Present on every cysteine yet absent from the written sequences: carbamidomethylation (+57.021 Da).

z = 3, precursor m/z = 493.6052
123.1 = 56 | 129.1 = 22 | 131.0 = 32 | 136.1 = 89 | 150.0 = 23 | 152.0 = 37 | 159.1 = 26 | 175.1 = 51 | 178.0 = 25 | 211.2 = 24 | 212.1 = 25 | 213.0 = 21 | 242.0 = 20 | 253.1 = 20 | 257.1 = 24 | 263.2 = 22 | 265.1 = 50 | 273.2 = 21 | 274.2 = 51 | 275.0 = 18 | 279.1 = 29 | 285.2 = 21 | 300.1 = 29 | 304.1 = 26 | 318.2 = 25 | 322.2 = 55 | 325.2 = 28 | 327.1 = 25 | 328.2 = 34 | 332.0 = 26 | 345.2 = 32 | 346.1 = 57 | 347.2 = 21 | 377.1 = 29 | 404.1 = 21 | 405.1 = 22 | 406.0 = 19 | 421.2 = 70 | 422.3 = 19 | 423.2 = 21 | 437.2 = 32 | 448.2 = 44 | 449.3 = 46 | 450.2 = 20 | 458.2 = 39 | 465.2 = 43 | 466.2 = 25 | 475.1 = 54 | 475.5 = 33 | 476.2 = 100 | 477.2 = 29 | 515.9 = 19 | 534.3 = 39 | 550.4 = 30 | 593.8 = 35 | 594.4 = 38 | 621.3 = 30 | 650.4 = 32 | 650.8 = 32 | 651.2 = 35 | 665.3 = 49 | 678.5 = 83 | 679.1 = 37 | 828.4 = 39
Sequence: KQ[+0.9840]SALLWNATFAK
Reliability: very weak, 35%
Runners-up: anything else (moderate, 65%)
Fragment assignments: 651.2 (y6) | 476.2 (y8++ +LW) | 345.2 (b3 +KQ[+0.9840]S) | 265.1 (b5++ +AL) | 322.2 (b6++ +L) | 828.4 (b7 +W) | 129.1 (y1-H2O) | 159.1 (W immonium)

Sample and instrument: Species of origin: Mus musculus. The sample: strain: embryonic stem cells; material: nuclear extract; genotype: FLAG-BMAL1 expressing; treatment: anti-FLAG immunoprecipitation; extract: anti-FLAG pull-down, on-bead tryptic digest. Protease for the digest: trypsin. Setup: LTQ Orbitrap, HCD. Low-resolution MS/MS; allow 0.5 m/z on fragment masses.